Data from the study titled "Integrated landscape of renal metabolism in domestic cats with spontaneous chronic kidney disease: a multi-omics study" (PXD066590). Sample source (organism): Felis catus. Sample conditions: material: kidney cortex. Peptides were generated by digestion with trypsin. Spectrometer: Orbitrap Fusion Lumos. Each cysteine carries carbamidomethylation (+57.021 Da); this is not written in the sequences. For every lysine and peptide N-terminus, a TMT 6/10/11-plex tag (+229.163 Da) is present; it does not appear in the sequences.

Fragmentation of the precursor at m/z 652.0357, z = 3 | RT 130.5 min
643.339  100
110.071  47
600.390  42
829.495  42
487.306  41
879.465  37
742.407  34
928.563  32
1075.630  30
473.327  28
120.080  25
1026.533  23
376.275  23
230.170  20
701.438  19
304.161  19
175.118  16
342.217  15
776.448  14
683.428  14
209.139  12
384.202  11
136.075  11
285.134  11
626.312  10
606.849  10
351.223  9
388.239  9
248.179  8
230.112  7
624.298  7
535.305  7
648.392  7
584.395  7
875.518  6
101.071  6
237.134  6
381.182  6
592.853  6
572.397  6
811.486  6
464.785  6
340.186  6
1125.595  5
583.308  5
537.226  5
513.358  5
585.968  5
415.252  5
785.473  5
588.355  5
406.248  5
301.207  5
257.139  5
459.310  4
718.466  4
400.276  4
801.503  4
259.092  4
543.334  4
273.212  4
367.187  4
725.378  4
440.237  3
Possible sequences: {"ASVITQVFHVPLEER": "99%"}
Modified residues: only the fixed ones
Molecular formula: C86[13C]4H145N22[15N]O25
Calculated monoisotopic mass: 1953.0887 Da
Share of listed intensity explained: 76%
Bonds covered: 12 of 14
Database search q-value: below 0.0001
Protein: Vigilin (HDLBP, A0ABI7XHM9)
Position in protein: 73-87
Species: Felis catus
Order not shown by the fragments: P11-E13
Labelled peaks: 175.12 = y1; 304.16 = y2; 643.34 = y5; 742.41 = y6; 879.47 = y7; 440.24 = y7 2+; 1026.53 = y8; 1125.60 = y9; 301.21 = b1; 388.24 = b2; 487.31 = b3; 600.39 = b4; 701.44 = b5; 829.50 = b6; 928.56 = b7; 1075.63 = b8; 606.85 = b9 2+; 626.31 = y5-NH3; 725.38 = y6-NH3; 683.43 = b5-H2O; 811.49 = b6-H2O; 273.21 = a1; 459.31 = a3; 572.40 = a4; 801.50 = a6; 209.14 = int(HV-CO); 230.11 = int(TQ); 237.13 = int(HV); 257.14 = int(FH-CO); 259.09 = int(EE); 285.13 = int(FH); 340.19 = int(PLE); 384.20 = int(VFH); 101.07 = immonium Q; 110.07 = immonium H; 120.08 = immonium F; 230.17 = intact tag